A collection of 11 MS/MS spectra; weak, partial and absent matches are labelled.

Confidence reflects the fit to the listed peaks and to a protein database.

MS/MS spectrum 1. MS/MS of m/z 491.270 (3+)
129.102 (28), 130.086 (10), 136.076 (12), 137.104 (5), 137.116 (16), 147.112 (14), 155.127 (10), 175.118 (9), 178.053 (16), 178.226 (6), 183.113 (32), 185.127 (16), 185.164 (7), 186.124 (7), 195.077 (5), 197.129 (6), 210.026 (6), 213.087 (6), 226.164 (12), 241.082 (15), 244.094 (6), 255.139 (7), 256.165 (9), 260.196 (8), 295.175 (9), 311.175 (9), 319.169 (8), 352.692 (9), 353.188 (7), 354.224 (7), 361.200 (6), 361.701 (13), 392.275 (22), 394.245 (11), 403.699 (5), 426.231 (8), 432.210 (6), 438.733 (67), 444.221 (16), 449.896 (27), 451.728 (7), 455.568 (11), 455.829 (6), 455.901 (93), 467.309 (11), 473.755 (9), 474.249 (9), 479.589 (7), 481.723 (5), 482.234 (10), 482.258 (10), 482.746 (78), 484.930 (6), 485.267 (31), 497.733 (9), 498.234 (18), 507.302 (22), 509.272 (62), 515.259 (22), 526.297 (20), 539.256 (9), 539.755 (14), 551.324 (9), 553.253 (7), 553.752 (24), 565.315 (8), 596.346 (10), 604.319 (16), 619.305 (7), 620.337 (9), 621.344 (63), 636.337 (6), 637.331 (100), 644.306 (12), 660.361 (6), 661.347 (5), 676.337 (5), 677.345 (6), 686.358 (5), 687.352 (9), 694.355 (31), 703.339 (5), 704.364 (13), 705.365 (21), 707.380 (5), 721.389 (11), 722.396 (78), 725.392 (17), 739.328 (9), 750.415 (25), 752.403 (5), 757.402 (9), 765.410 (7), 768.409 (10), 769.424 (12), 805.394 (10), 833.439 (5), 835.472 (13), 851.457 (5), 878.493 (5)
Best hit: R[Label:13C(6)15N(4)]QVDQLTNDK[Label:13C(6)15N(2)]AR[Label:13C(6)15N(4)], probability 99%
Chemical formula: C40[13C]18H102N12[15N]10O21 | Protein match: Vimentin (VIM, P08670) | Location: 159-170
Assigned peaks: 637.331: b5, 722.396: y6, 621.344: y5, 509.272: b4, 485.267: prec-18^3, 750.415: b6, 507.302: y4, 392.275: y3, 705.365: y6-17, 185.127: y1, 604.319: y5-17, 835.472: y7, 361.701: y6^2, 394.245: b3, 295.175: b2, 352.692: y6-18^2, 473.755: y8-17^2, 474.249: b8-18^2, 256.165: y2, 311.175: y5^2, 426.231: b7^2, 319.169: b5^2, 353.188: y6-17^2, 255.139: b4^2, 851.457: b7

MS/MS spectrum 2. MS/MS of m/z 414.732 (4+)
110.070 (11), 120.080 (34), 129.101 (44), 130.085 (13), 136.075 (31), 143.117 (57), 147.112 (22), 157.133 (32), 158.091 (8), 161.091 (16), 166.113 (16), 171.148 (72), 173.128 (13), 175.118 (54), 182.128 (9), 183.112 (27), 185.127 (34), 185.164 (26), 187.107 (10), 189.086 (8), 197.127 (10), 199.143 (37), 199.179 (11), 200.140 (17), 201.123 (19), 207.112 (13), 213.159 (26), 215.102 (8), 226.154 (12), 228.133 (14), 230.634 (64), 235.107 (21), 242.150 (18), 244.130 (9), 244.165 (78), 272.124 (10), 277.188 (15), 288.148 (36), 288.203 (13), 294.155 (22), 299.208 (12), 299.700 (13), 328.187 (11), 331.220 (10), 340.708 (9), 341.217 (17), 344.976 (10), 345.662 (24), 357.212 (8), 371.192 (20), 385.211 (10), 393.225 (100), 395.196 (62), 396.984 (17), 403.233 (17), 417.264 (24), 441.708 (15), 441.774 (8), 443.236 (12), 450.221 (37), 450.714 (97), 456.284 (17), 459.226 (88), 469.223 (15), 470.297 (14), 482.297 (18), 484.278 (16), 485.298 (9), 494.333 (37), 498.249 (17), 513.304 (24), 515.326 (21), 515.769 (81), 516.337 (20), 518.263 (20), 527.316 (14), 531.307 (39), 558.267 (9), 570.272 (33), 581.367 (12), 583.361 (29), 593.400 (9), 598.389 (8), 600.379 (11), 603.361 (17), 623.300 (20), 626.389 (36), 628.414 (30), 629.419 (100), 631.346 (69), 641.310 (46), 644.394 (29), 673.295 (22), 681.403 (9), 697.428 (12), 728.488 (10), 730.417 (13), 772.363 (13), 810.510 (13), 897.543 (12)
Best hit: [Carbamidomethyl]-LKDVLLQVDDERR, probability 60%; LK[Carbamidomethyl]DVLLQVDDERR, probability 10%
Assigned peaks (top candidate): 450.714: y7-17^2, 459.226: y7^2, 515.769: y8^2, 230.634: y3^2, 395.196: y6^2, 143.117: a1, 175.118: y1, 450.221: y7-18^2, 288.148: y4^2, 626.389: b5, 513.304: b4, 345.662: y5^2, 673.295: y5-17, 341.217: int. LQV, 456.284: int. KDVL, 166.113: y2^2, 772.363: y6-17, 299.208: b2, 443.236: y3-17, 328.187: int. DVL, 331.220: y2, 558.267: y4-17, 158.091: y1-17, 598.389: a5

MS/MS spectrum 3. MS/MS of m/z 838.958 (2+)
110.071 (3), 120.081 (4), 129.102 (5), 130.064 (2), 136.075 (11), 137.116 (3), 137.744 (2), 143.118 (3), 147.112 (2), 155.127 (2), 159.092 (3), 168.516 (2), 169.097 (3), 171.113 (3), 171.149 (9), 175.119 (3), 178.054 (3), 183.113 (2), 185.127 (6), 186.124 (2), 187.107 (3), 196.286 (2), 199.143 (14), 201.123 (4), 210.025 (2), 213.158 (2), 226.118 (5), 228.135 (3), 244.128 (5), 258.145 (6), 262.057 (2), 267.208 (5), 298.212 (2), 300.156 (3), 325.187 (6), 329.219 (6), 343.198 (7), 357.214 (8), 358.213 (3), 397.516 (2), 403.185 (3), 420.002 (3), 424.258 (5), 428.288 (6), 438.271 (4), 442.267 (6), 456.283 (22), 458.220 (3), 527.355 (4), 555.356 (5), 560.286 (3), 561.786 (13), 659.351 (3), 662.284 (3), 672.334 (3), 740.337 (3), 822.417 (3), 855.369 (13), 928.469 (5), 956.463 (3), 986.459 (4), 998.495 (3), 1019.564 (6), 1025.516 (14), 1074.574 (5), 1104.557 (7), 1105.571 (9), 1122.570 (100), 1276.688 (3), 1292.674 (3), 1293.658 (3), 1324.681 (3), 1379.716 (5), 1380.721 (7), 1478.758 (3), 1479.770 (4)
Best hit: VVVSGLPPSGSWQDLK[Label:13C(6)15N(2)], probability 99%
Chemical formula: C70[13C]6H121N17[15N]2O23 | Protein match: Serine/arginine-rich splicing factor 1 (SRSF1, Q07955) | Location: 123-138
Assigned peaks: 1122.570: y10, 199.143: b2, 1025.516: y9, 561.786: y10^2, 171.149: a2, 357.214: int. VSGL, 343.198: int. VVSG, 1104.557: y10-18, 1380.721: y13+i, 442.267: b5, 258.145: int. SGL, 244.128: int. VSG, 555.356: b6, 928.469: y8, 424.258: b5-18, 1379.716: y13, 226.118: int. VSG-18, 1479.770: y14+i, 527.355: a6, 143.118: int. GL-28, 1478.758: y14, 1292.674: y12, 159.092: immonium W, 137.116: y1-18, 171.113: int. GL, 1276.688: b13-18, 187.107: int. VS, 169.097: int. VS-18, 155.127: y1, 298.212: b3

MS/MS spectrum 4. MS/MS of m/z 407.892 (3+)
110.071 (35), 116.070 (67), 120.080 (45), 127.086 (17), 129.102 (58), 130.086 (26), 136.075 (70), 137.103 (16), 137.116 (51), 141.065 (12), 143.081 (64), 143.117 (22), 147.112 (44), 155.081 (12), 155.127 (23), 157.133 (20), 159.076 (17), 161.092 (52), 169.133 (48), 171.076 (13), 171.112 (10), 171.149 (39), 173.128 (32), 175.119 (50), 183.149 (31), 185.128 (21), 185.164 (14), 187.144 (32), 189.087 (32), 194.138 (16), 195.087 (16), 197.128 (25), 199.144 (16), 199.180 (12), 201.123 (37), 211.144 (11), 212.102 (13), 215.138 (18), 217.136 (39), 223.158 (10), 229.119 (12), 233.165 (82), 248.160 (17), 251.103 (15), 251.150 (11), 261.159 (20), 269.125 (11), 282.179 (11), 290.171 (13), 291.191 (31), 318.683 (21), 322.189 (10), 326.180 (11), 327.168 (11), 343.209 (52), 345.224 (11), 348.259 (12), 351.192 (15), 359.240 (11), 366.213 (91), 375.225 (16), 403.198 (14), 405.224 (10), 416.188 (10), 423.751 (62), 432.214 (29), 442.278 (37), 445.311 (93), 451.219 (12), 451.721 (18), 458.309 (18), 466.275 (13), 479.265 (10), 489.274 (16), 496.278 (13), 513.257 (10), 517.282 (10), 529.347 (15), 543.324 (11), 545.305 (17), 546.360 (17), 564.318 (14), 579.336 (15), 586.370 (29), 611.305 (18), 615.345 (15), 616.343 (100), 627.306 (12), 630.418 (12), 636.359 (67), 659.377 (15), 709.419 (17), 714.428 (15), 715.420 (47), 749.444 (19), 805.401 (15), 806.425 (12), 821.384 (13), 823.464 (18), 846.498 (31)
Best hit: IMGPNYTPGK[Label:13C(6)15N(2)]K[Label:13C(6)15N(2)], probability 90%
Chemical formula: C42[13C]12H88N10[15N]4O15S | Protein match: Elongation factor 2 (EEF2, P13639) | Location: 429-439
Assigned peaks: 445.311: y4, 136.075: immonium Y, 137.116: y1-18, 217.136: a2, 155.127: y1, 823.464: y7, 546.360: y5, 709.419: y6, 489.274: y9^2, 348.259: y3, 806.425: y7-17, 223.158: y4^2, 513.257: b5

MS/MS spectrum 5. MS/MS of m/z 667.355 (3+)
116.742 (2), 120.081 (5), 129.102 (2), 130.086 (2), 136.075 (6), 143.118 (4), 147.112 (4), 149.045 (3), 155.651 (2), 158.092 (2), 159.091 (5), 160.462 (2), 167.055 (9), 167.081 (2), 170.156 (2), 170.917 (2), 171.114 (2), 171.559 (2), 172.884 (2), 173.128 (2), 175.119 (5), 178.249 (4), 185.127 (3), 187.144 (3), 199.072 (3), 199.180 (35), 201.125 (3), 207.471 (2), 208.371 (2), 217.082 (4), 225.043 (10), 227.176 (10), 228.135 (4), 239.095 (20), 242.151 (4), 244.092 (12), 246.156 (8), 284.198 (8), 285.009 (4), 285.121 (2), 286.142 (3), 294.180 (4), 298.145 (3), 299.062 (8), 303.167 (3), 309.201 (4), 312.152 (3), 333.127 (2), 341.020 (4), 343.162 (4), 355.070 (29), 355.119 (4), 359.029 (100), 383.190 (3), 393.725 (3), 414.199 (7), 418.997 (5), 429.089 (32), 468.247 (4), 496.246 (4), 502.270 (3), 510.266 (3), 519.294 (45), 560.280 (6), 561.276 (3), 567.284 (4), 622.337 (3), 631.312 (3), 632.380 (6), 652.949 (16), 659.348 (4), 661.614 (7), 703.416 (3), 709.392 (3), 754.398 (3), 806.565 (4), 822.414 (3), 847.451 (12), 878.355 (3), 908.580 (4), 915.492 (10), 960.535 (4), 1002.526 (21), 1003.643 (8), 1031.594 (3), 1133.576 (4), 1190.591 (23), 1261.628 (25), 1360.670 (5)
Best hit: IIGLDQVAGMSET[Dehydrated]ALPGAFK, probability 40%; IIGLDQVAGMSE[Dehydrated]TALPGAFK, probability 30%; IIGLDQVAGMS[Dehydrated]ETALPGAFK, probability 15%
Protein match: Myosin-9 (MYH9, P35579) | Location: 618-637
Assigned peaks (top candidate): 519.294: y5, 199.180: a2, 1261.628: y13, 1190.591: y12, 1002.526: y10, 915.492: y9, 227.176: b2, 284.198: b3, 414.199: int. GLDQ, 632.380: y6, 120.081: immonium F, 1360.670: y14, 1133.576: y11, 343.162: int. DQV, 567.284: y11^2, 147.112: y1, 294.180: y2, 228.135: int. VAG, 502.270: y5-17, 703.416: y7, 631.312: y13^2, 393.725: y8^2, 286.142: int. GLD, 129.102: y1-18, 130.086: y1-17

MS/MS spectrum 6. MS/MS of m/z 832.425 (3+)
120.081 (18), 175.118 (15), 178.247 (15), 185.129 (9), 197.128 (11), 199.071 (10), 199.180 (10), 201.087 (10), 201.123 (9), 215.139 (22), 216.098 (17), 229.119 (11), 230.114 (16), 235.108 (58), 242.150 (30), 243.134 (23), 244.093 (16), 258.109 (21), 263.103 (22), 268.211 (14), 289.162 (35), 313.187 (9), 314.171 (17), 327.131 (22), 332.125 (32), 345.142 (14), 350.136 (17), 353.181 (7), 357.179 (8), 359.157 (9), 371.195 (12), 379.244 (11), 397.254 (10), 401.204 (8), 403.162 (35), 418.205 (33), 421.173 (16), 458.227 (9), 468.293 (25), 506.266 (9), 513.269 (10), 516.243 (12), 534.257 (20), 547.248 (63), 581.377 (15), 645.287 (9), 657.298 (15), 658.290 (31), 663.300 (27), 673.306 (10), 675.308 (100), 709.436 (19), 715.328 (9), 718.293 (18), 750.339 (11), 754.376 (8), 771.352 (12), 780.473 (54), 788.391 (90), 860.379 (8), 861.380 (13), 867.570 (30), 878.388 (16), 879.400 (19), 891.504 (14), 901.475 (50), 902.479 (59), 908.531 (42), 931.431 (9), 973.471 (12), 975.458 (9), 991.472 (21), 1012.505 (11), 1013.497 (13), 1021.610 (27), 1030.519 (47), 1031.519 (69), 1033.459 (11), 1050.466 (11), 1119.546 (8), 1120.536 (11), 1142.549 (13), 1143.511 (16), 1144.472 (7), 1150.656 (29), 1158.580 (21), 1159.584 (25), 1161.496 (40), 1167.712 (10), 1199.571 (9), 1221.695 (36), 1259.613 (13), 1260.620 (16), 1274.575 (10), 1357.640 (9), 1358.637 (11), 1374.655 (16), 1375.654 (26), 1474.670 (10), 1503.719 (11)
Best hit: LEGDSTDLSDQIAELQAQIAELK[Label:13C(6)15N(2)], probability 99%
Chemical formula: C99[13C]6H175N25[15N]2O42 | Protein match: Myosin-9 (MYH9, P35579) | Location: 1053-1075
Assigned peaks: 780.473: y7, 908.531: y8, 1161.496: b11, 1221.695: y11, 1150.656: y10, 1021.610: y9, 468.293: y4, 243.134: b2, 215.139: a2, 709.436: y6, 718.293: b7, 314.171: int. IAE, 581.377: y5, 891.504: y8-17, 268.211: y2, 371.195: int. ELQ, 379.244: y3-18, 1474.670: b14, 397.254: y3, 1274.575: b12, 313.187: int. QIA, 357.179: int. DQI, 1144.472: b11-17, 353.181: int. ELQ-18

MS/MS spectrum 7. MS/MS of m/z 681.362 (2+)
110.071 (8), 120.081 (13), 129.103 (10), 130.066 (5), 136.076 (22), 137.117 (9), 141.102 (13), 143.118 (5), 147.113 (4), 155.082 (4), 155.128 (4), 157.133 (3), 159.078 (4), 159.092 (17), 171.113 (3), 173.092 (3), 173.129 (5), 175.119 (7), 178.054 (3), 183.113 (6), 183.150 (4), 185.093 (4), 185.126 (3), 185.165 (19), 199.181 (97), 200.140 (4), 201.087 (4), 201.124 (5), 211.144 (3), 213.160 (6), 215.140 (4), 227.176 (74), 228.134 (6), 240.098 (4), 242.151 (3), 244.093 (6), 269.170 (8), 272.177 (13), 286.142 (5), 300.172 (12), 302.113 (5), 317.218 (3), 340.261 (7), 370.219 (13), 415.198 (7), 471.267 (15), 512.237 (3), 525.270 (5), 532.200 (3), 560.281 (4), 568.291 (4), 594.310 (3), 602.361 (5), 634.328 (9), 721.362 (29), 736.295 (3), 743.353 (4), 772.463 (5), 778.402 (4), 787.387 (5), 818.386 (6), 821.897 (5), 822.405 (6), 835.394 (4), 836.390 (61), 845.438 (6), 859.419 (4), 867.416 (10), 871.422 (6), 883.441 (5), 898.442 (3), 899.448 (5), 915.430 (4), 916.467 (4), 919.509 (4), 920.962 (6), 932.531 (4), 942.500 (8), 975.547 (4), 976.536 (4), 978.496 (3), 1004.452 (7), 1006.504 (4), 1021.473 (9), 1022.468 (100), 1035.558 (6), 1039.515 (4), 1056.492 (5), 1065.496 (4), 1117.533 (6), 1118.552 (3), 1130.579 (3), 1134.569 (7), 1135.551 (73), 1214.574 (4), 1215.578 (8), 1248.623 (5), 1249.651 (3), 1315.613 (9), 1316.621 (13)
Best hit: LIIWDSYTTNK[Label:13C(6)15N(2)], probability 99%
Chemical formula: C57[13C]6H96N12[15N]2O19
Assigned peaks: 1022.468: y8, 199.181: a2, 227.176: b2, 1135.551: y9, 836.390: y7, 721.362: y6, 136.076: immonium Y, 159.092: immonium W, 471.267: y4, 370.219: y3, 272.177: int. IW-28, 300.172: int. IW, 634.328: y5, 137.117: y1-18, 269.170: y2, 1004.452: y8-18, 415.198: int. IWD, 340.261: b3, 1117.533: y9-18, 818.386: y7-18, 302.113: int. WD, 155.128: y1

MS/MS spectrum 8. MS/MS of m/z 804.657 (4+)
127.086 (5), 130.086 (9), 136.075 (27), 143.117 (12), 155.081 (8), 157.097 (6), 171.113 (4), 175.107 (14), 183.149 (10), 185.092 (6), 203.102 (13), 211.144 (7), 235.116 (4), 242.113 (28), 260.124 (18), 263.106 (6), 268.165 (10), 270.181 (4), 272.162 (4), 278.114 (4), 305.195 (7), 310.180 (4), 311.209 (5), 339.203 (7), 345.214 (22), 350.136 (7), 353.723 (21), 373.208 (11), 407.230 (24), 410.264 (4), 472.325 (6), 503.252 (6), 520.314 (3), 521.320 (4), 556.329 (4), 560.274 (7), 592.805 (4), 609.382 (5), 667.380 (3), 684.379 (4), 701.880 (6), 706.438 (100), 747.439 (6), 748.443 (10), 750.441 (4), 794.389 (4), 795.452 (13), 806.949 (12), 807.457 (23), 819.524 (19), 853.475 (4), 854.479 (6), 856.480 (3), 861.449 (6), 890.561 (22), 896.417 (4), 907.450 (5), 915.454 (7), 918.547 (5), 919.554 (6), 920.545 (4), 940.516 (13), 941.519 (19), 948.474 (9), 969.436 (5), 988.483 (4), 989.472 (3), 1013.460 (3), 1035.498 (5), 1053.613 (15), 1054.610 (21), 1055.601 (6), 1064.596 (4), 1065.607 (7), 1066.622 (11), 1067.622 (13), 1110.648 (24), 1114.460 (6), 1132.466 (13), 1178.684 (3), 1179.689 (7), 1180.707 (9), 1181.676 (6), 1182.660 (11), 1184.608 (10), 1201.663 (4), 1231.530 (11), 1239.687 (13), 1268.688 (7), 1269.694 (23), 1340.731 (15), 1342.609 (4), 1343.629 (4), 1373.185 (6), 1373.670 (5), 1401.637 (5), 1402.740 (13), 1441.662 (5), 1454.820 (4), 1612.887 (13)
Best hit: TTGIVM[Oxidation]DSGDGVTH[Oxidation]TVPIYEGYALPHAILR, probability 65%
Assigned peaks: 706.438: y6, 242.113: b3-18, 136.075: immonium Y, 1110.648: y10, 807.457: y14^2+i, 890.561: y8, 345.214: y6-17^2, 353.723: y6^2, 819.524: y7, 260.124: b3, 1053.613: y9, 175.107: a2, 1402.740: y12, 1239.687: y11, 203.102: b2, 1612.887: y14, 806.949: y14^2, 143.117: int. GI-28, 373.208: b4, 183.149: int. PI-28, 948.474: y26^3, 350.136: int. YEG, 560.274: int. PIYEG, 915.454: y25^3, 305.195: y5^2, 211.144: int. PI, 157.097: int. GV, 503.252: int. PIYE, 185.092: b2-18, 701.880: y12^2, 472.325: y4, 609.382: y5, 410.264: y7^2, 272.162: int. TGI, 270.181: int. GIV, 171.113: int. GI, 856.480: y15^2

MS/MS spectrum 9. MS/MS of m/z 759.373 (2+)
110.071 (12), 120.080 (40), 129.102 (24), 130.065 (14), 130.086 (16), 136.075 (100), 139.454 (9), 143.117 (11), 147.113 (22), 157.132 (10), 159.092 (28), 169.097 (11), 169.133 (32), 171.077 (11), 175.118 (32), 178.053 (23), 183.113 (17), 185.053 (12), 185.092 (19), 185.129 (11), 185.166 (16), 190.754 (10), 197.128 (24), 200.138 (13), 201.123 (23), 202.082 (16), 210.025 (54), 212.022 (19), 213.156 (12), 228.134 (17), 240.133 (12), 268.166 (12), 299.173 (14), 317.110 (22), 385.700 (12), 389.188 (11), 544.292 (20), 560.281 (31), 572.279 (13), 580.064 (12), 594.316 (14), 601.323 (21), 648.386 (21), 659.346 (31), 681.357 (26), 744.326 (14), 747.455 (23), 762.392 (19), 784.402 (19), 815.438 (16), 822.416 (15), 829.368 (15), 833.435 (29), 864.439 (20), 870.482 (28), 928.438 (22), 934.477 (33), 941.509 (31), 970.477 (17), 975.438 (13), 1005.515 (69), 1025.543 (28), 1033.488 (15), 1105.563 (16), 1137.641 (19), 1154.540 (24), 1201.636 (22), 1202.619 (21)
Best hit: SNDPVATAFAEM[Oxidation]LK[Label:13C(6)15N(2)], probability 99%
Chemical formula: C59[13C]6H104N14[15N]2O23S | Protein match: Tropomodulin-3 (TMOD3, Q9NYL9) | Location: 239-252
Assigned peaks: 1005.515: y9, 120.080: immonium F, 934.477: y8, 833.435: y7, 870.482: y8-64, 1201.636: y11, 317.110: b3, 601.323: y11^2, 544.292: y4, 1137.641: y11-64, 762.392: y6, 202.082: b2, 268.166: int. PVA, 185.053: b2-17

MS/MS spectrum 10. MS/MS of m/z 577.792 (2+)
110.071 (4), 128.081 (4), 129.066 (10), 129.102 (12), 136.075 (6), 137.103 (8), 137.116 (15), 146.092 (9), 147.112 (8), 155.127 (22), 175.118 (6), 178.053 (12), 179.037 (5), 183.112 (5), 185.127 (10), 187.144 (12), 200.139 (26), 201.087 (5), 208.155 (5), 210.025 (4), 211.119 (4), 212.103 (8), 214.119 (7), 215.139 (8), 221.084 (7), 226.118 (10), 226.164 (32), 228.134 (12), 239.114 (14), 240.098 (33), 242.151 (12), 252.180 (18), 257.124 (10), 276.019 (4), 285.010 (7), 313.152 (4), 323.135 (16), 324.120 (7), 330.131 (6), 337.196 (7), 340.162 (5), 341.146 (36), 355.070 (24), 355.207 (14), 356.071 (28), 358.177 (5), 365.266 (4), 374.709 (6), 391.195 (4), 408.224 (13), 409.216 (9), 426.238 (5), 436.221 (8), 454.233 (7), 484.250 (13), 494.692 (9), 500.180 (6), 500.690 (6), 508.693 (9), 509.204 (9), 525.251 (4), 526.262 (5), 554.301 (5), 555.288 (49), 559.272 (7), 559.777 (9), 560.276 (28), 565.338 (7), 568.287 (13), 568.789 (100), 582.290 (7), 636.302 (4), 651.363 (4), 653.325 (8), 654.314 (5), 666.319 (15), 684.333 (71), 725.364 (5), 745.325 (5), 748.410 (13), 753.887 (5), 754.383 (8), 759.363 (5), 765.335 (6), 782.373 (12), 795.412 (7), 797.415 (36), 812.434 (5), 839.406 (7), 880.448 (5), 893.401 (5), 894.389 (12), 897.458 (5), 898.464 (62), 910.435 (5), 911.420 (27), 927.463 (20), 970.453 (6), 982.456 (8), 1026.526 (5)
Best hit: QQTLEAEEAK[Label:13C(6)15N(2)], probability 99%
Chemical formula: C41[13C]6H79N11[15N]2O20 | Protein match: Drebrin (DBN1, Q16643) | Location: 239-248
Assigned peaks: 568.789: prec-18^2, 684.333: y6, 898.464: y8, 555.288: y5, 341.146: b3-17, 797.415: y7, 240.098: b2-17, 226.164: y2, 911.420: b8-18, 155.127: y1, 666.319: y6-18, 137.116: y1-18, 355.207: y3, 239.114: b2-18, 484.250: y4, 782.373: b7-18, 187.144: int. TL-28, 257.124: b2, 653.325: b6-18, 982.456: b9-18, 215.139: int. TL, 454.233: b4-17, 337.196: y3-18, 582.290: b5-18, 330.131: int. EAE, 1026.526: y9, 201.087: int. EA, 654.314: b6-17, 358.177: b3, 880.448: y8-18, 208.155: y2-18, 340.162: b3-18

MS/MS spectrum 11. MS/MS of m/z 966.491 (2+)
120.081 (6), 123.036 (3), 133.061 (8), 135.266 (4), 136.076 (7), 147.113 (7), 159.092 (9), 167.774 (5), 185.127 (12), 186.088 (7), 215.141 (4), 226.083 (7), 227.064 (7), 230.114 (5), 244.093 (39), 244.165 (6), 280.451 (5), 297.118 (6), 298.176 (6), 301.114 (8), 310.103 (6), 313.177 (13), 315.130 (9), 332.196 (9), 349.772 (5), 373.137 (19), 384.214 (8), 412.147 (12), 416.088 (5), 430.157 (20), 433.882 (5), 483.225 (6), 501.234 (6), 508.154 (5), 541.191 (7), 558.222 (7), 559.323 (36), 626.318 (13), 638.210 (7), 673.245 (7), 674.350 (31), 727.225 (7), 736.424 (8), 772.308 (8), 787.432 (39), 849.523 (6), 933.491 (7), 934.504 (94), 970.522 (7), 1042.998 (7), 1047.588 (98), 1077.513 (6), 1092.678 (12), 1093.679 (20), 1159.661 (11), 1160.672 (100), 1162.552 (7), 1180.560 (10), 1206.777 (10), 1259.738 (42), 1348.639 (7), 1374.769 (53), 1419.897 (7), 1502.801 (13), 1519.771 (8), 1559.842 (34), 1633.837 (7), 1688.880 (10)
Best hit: DQEGQDVLLFIDNIFR[Label:13C(6)15N(4)], probability 99%
Chemical formula: C80[13C]6H132N18[15N]4O28 | Protein match: ATP synthase F(1) complex subunit beta, mitochondrial (ATP5F1B, P06576) | Location: 295-310
Assigned peaks: 1160.672: y9, 1047.588: y8, 934.504: y7, 1374.769: y11, 1259.738: y10, 244.093: b2, 787.432: y6, 559.323: y4, 1559.842: y13, 674.350: y5, 430.157: b4, 373.137: b3, 412.147: b4-18, 185.127: y1, 1688.880: y14, 315.130: int. QEG, 332.196: y2, 301.114: int. GQD, 772.308: b7, 186.088: int. GQ, 541.191: b5-17, 226.083: b2-18, 673.245: b6, 558.222: b5, 227.064: b2-17, 297.118: int. QEG-18, 120.081: immonium F

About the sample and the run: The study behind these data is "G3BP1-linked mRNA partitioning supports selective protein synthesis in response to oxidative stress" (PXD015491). The sample is from Homo sapiens. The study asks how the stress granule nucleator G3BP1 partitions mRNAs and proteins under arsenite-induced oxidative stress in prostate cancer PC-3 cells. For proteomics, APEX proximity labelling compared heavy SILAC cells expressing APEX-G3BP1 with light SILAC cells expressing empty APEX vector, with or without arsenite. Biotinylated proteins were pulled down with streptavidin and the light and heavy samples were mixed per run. Sample conditions: strain: PC-3; material: cells; extract: streptavidin pull-down of APEX-biotinylated proteins; silac mix: light empty-vector APEX control and heavy APEX-G3BP1. Proteolysis: trypsin. Data were collected with HCD fragmentation on Orbitrap Fusion Lumos.